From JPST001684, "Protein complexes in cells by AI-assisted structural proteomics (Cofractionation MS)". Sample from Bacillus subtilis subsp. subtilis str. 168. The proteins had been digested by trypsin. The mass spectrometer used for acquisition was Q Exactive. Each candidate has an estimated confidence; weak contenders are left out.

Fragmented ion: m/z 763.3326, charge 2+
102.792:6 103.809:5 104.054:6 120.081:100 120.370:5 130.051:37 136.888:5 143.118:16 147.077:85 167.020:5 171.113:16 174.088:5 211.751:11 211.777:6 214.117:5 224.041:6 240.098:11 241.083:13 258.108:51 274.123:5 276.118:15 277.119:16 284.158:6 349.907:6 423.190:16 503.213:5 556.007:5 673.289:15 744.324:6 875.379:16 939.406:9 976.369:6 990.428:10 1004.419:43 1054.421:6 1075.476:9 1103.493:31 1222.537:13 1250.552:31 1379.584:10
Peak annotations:
- 104.054: imm(M)
- 120.081: imm(F)
- 130.051: y1-NH3
- 147.077: y1
- 258.108: y2-H2O
- 276.118: y2
- 277.119: internal FE
- 423.190: y3
- 673.289: b6
- 744.324: b7
- 875.379: b8
- 1004.419: b9
- 1103.493: b10
- 1250.552: b11
- 1379.584: b12
Top candidate: ERTGNDAMEVFEQ (98%)
Modified residues: none
Monoisotopic mass: 1524.6515 Da
Cleavages seen: 7 of 12
Protein match: Small ribosomal subunit protein uS7 (rpsG, P21469)
Location: 52-64
Protein's organism: Bacillus subtilis
Measured neutral mass: 1524.651 Da
Specificity: one end was not made by the enzyme
Order not fixed by the main ion series: E1-D6